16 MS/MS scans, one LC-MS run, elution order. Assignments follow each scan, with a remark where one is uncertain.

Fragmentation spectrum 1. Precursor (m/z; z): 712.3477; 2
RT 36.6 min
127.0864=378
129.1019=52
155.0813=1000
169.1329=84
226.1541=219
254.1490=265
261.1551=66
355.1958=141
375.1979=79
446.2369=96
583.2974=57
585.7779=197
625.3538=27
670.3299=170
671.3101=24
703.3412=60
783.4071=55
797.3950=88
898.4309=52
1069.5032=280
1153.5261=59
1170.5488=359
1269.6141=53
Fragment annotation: 261.1551 = y2 +NK, 375.1979 = y3 +N, 446.2369 = y4 +A, 583.2974 = y5 +H, 670.3299 = y6 +S, 783.4071 = y7 +I, 898.4309 = y8 +N(+0.98), 1069.5032 = y10 +GN, 1170.5488 = y11 +T, 585.7779 = y11²⁺, 1269.6141 = y12 +V, 155.0813 = b2 +GP, 254.1490 = b3 +V, 355.1958 = b4 +T, 129.1019 = y1-H2O, 1153.5261 = y11-NH3, 127.0864 = a2, 226.1541 = a3, 703.3412 = precursor-H2O²⁺
Interpretation: GPVTGNN(+0.98)ISHANNK (90%); GPVTGN(+0.98)NISHANNK (10%)
Modified residues: deamidation on N7; Precursor mass error: -3.0 ppm; Neutral mass: 1422.681 Da; Order taken from the database: G1-P2, G5-N6, N13-K14

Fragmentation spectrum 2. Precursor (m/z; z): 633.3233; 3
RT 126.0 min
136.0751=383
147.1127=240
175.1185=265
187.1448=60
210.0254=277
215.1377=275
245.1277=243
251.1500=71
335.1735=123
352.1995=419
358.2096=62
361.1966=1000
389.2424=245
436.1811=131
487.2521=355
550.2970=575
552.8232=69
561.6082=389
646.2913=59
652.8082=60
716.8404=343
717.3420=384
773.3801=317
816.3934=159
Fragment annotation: 175.1185 = y1 +R, 361.1966 = y2 +W, 652.8082 = y11²⁺, 716.8404 = y12²⁺ +Q, 773.3801 = y13²⁺ +L, 561.6082 = y14³⁺ +H, 215.1377 = b2 +TL, 352.1995 = b3 +H, 187.1448 = a2, 251.1500 = internal-LH, 717.3420 = y12²⁺ M+1
Interpretation: TLHLQAAGLAC(+57.02)ERDWR via the M+1 peak (90%)
Modified residues: carbamidomethylation on C11; Neutral mass: 1896.948 Da (M+1 peak); Order taken from the database: T1-L2, A6-D14

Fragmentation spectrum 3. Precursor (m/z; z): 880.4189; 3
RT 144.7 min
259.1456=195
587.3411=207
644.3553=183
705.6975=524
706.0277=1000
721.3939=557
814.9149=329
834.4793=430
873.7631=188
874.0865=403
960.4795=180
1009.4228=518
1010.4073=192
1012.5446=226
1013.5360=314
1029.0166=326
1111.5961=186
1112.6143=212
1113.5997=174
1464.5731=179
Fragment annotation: 721.3939 = y6, 834.4793 = y7 +I, 587.3411 = y10²⁺ +PNK, 644.3553 = y11²⁺ +N, 814.9149 = y14²⁺ +PED, 960.4795 = y16²⁺ +YQ, 1029.0166 = y17²⁺ +H, 1009.4228 = b9, 1464.5731 = b13, 873.7631 = precursor-H2O³⁺, 874.0865 = precursor-NH3³⁺
Interpretation: SGSAMFHYQPEDNPNKIVNLGYR via the M+2 peak (65%); SGSAMFHYQPEDNPNKIVNIGYR via the M+2 peak (25%)
Neutral mass: 2638.235 Da (M+2 peak)

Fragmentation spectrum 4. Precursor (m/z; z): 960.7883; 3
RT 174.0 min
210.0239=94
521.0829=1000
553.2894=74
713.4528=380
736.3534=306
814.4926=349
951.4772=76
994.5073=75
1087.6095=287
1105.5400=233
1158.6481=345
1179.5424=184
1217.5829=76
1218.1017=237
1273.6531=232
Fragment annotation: 713.4528 = y7, 814.4926 = y8 +T, 1087.6095 = y10 +C(+57.02)I, 1158.6481 = y11 +A, 1217.5829 = y24²⁺
Interpretation: EGVC(+57.02)GSDGMNMNGKNGLAC(+57.02)ITPLSAVVK via the M+1 peak (45%); EGVC(+57.02)GSDGMNMNGKN(+0.98)GLAC(+57.02)ITPLSAVVK (5%); EGVC(+57.02)GSDGMNMN(+0.98)GKNGLAC(+57.02)ITPLSAVVK (5%); something else (45%)
Neutral mass: 2879.343 Da (M+1 peak)

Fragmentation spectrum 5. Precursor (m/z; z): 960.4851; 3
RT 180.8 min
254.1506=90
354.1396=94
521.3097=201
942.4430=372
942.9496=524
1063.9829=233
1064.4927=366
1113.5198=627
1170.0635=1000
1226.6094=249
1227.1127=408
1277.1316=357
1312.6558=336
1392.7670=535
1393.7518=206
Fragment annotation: 942.4430 = y17²⁺, 1063.9829 = y19²⁺ +QD, 1113.5198 = y20²⁺ +V, 1170.0635 = y21²⁺ +L, 1226.6094 = y22²⁺ +I, 1277.1316 = y23²⁺ +T, 1312.6558 = y24²⁺ +A, 254.1506 = b3 +GPV, 521.3097 = b6-H2O, 942.9496 = y17²⁺ M+1, 1064.4927 = y19²⁺ M+1, 1227.1127 = y22²⁺ M+1
Interpretation: GPVATILVQDGTLRQGDMVLC(+57.02)GSNYGR via the M+2 peak (90%)
Modified residues: carbamidomethylation on C21; Neutral mass: 2878.433 Da (M+2 peak); Order taken from the database: G1-V3, Q9-D10, G11-R27

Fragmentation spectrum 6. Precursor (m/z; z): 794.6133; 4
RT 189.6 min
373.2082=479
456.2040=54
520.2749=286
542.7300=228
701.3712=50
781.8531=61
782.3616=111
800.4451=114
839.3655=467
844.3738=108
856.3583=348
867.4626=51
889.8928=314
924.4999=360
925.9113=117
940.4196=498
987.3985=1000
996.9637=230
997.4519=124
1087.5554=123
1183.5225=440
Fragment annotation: 373.2082 = y3 +PEK, 520.2749 = y4 +F, 867.4626 = y7 +PLH, 924.4999 = y8 +G, 1087.5554 = y9 +Y, 781.8531 = y13²⁺, 839.3655 = y14²⁺ +N(+0.98), 889.8928 = y15²⁺ +T, 940.4196 = y16²⁺ +T, 996.9637 = y17²⁺ +L, 856.3583 = b7, 987.3985 = b8 +M, 542.7300 = b9²⁺ +P, 1183.5225 = b10 +V, 782.3616 = y13²⁺ M+1
Interpretation: SYFHTYGMPVLTTN(+0.98)C(+57.02)SNNYGPLHFPEK (65%); SYFHTYGMPVLTTNC(+57.02)SNN(+0.98)YGPLHFPEK (20%); SYFHTYGMPVLTTNC(+57.02)SN(+0.98)NYGPLHFPEK (15%)
Neutral mass: 3174.424 Da

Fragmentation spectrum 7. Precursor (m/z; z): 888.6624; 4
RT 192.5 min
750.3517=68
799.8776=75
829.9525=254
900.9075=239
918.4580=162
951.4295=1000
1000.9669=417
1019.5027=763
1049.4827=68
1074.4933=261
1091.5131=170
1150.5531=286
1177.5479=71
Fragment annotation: 1049.4827 = y8, 1177.5479 = y9 +Q, 750.3517 = y12²⁺ +GQH, 799.8776 = y13²⁺ +V, 900.9075 = y15²⁺ +SD, 951.4295 = y16²⁺ +T, 1000.9669 = y17²⁺ +V, 1074.4933 = y18²⁺ +F
Interpretation: VIETLC(+57.02)EVTN(+0.98)GDAFVTSDVGQHQMFAAQYYR via the M+1 peak (85%); VIETLC(+57.02)EVTNGDAFVTSDVGQHQMFAAQYYR via the M+2 peak (5%)
Modified residues: carbamidomethylation on C6 and deamidation on N10; Neutral mass: 3550.620 Da (M+1 peak); Order taken from the database: V1-A13, S17-D18, G20-H22, M24-R31

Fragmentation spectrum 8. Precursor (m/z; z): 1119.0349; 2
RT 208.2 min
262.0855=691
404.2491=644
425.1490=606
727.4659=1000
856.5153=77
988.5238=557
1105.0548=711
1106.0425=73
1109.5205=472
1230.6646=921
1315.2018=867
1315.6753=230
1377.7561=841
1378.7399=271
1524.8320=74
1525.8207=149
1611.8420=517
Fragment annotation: 404.2491 = y3 +KEK, 727.4659 = y6 +PLI, 856.5153 = y7 +E, 1230.6646 = y11, 1377.7561 = y12 +F, 1524.8320 = y13 +F, 1611.8420 = y14 +S, 262.0855 = b2 +TC(+57.02), 425.1490 = b3 +Y, 1109.5205 = precursor-H2O²⁺
Interpretation: TC(+57.02)YAESFFGMSVEPLIKEK via the M+1 peak (90%); TC(+57.02)YAESFFGMSIDPLIKEK via the M+1 peak (10%)
Modified residues: carbamidomethylation on C2; Neutral mass: 2236.055 Da (M+1 peak); Order taken from the database: T1-C2, A4-E5, G9-V12, P14-I16, K17-K19

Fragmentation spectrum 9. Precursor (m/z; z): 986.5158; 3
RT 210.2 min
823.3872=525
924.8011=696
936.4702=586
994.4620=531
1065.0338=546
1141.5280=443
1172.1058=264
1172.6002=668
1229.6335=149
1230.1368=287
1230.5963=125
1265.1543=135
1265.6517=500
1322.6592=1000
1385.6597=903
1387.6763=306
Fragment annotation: 1065.0338 = y18²⁺, 1172.1058 = y20²⁺ +TI, 1229.6335 = y21²⁺ +D, 1265.1543 = y22²⁺ +A, 1322.6592 = y23²⁺ +D, 924.8011 = y24³⁺ +K, 1172.6002 = y20²⁺ M+1, 1230.1368 = y21²⁺ M+1, 1265.6517 = y22²⁺ M+1
Interpretation: LAKDADTIYLATDLDREGEAIAWHLR via the M+1 peak (60%); something else (40%)
Neutral mass: 2956.526 Da (M+1 peak)

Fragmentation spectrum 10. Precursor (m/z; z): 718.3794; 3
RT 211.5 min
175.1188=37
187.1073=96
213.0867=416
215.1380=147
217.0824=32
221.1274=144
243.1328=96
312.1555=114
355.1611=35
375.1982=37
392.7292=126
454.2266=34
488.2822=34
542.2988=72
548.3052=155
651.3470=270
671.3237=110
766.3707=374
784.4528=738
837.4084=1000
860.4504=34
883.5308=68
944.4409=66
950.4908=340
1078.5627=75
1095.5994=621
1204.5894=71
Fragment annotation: 784.4528 = y7, 392.7292 = y7²⁺, 883.5308 = y8 +V, 1095.5994 = y10 +PD, 548.3052 = y10²⁺, 243.1328 = b2 +EI, 671.3237 = b6, 944.4409 = b8 +LC(+57.02), 1078.5627 = y10-NH3, 215.1380 = a2, 213.0867 = internal-PD, 312.1555 = internal-PDV, 355.1611 = internal-PQE, 454.2266 = internal-VPQE
Interpretation: EILEGELC(+57.02)LPDVPQEVLAK via the M+1 peak (90%)
Modified residues: carbamidomethylation on C8; Neutral mass: 2152.116 Da (M+1 peak); Order taken from the database: E1-I2, L3-E6, L7-C8, P10-D11, P13-K19

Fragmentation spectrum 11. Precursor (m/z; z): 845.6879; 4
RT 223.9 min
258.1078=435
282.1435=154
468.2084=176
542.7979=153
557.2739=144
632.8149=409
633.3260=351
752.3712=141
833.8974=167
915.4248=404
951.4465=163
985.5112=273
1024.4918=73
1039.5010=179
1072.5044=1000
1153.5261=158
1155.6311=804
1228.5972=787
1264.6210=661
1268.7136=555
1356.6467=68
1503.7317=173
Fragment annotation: 1039.5010 = y8, 1264.6210 = y10 +PQ, 632.8149 = y10²⁺, 985.5112 = b9, 542.7979 = b10²⁺ +V, 1155.6311 = b11 +A, 1268.7136 = b12 +I
Interpretation: AATETLRELVAIPTFNVEGTPQYENPEFLK via the M+2 peak (60%); something else (40%)
Neutral mass: 3378.722 Da (M+2 peak)

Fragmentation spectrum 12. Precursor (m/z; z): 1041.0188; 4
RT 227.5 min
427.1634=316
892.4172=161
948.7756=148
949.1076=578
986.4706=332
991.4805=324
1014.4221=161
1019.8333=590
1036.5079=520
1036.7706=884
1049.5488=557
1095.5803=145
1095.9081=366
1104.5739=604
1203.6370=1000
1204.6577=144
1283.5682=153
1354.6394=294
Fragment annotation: 892.4172 = y8, 991.4805 = y9 +V, 1104.5739 = y10 +L, 1203.6370 = y11 +V, 1049.5488 = y28³⁺, 1014.4221 = b9, 948.7756 = b25³⁺, 986.4706 = b26³⁺ +L, 1036.5079 = precursor-NH3⁴⁺, 949.1076 = b25³⁺ M+1
Interpretation: DDFSQNGLHPQVRPSELPFEVEGQHLVLVDDVLMSGR via the M+1 peak (55%); something else (45%)
Neutral mass: 4160.046 Da (M+1 peak)

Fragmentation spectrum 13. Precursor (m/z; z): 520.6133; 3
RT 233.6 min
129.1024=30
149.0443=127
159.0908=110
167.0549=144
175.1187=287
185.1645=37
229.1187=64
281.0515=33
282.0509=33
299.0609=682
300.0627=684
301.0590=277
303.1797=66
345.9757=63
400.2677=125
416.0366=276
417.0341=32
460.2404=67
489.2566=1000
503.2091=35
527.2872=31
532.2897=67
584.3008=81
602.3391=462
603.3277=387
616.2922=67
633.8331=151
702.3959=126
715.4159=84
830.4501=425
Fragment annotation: 175.1187 = y1 +R, 303.1797 = y2 +Q, 489.2566 = y3 +W, 602.3391 = y4 +I, 830.4501 = y6 +DL, 503.2091 = b5, 616.2922 = b6 +L, 229.1187 = internal-DL, 159.0908 = imm. W
Interpretation: STQADLIDLIWQR via the M+1 peak (99%)
Modified residues: none; Neutral mass: 1558.818 Da (M+1 peak); Order taken from the database: S1-D5, D8-L9

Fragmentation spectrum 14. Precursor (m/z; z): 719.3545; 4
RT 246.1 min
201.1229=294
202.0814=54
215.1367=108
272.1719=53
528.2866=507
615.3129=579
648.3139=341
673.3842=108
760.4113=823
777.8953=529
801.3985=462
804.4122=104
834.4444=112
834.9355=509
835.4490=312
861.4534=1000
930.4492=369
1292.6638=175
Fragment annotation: 272.1719 = y2 +PR, 528.2866 = y5 +GQA, 615.3129 = y6 +S, 801.3985 = y7 +W, 930.4492 = y8 +E
Interpretation: ALAEC(+57.02)LVSDVVVTDEASAIEWSGQAPR via the M+1 peak (60%); something else (40%)
Neutral mass: 2873.389 Da (M+1 peak)

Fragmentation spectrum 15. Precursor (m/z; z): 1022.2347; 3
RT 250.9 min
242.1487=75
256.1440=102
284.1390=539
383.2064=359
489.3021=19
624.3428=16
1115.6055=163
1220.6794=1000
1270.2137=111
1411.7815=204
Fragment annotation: 489.3021 = y5, 1115.6055 = y22²⁺, 1220.6794 = y24²⁺ +PI, 1270.2137 = y25²⁺ +V, 1411.7815 = y27²⁺ +PW, 242.1487 = b2 +LQ, 624.3428 = b5 +PWV, 256.1440 = internal-PW-CO, 284.1390 = internal-PW, 383.2064 = internal-PWV
Interpretation: LQPWVPIPAASTVRPASYLELAVDASALK via the M+1 peak (60%); something else (40%)
Neutral mass: 3063.682 Da (M+1 peak)

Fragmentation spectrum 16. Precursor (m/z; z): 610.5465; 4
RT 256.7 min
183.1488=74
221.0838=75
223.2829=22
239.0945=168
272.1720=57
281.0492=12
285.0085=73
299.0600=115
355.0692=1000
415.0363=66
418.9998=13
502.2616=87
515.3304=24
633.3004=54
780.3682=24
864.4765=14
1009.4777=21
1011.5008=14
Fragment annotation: 272.1720 = y2 +PR, 502.2616 = y4 +TE, 633.3004 = y5 +M, 780.3682 = y6 +F
Interpretation: HM(+15.99)GDKDLLLTWFGQFMTEPR via the M+1 peak (60%); something else (40%)
Neutral mass: 2438.157 Da (M+1 peak)

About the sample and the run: The sample comes from Pseudomonas putida KT2440. The sample: strain: PaW85 (KT2440 isogenic); material: whole cells; genotype: truA deletion; medium: M9 glucose + casamino acids; time: mid-log phase. Digested with trypsin. Acquired on LTQ Orbitrap XL.